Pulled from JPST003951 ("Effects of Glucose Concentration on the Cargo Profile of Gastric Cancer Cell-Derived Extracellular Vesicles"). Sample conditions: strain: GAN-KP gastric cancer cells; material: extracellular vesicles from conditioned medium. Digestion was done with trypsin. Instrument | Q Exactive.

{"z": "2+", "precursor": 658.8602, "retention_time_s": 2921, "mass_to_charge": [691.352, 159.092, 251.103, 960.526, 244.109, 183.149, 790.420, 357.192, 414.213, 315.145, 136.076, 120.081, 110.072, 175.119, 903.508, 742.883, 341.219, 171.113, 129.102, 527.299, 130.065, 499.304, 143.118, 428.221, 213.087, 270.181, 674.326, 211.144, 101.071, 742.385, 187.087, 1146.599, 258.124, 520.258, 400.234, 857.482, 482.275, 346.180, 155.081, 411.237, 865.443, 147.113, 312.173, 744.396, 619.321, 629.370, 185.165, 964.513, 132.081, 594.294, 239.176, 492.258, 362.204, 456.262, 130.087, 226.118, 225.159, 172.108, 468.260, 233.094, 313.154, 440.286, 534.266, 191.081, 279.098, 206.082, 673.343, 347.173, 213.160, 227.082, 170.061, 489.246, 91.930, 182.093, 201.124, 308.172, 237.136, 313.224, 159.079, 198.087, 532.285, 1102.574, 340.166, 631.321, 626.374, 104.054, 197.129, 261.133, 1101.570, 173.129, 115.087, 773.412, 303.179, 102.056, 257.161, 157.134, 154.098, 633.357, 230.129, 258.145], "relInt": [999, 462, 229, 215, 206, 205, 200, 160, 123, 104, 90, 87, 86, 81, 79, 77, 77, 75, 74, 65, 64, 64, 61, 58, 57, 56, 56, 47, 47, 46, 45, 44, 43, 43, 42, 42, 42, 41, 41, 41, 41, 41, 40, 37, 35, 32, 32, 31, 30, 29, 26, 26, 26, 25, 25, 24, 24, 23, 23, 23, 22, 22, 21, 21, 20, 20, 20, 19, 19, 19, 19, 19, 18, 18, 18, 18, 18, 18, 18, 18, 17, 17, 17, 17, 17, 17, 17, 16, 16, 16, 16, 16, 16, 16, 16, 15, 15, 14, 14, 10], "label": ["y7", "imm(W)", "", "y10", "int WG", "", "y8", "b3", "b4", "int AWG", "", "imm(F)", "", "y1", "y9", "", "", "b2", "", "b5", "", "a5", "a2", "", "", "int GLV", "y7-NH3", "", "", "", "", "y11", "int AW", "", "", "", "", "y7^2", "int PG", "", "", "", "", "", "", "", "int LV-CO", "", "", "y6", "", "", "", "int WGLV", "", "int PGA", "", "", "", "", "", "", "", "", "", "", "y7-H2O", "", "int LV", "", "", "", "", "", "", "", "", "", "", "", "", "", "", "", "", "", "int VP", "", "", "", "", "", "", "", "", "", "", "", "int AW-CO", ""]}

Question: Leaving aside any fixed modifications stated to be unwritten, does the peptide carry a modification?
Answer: No modifications to list.

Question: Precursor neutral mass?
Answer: By the relation M = (m/z − 1.00728) × 2, M is 1315.706 Da.

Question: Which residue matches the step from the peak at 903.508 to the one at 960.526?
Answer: The gap is 57.018, which matches glycine (G), residue mass 57.021.

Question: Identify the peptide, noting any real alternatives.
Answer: VAWGLVPGASGFR
Probability correct: 99%

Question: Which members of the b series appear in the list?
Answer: b2, b3, b4 and b5.

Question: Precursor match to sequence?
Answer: Theoretical m/z = 658.8591, thus error = +1.6 ppm.

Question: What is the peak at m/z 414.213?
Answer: The signal at m/z 414.213 is annotated b4: the first 4 residues (VAWG), charge 1+.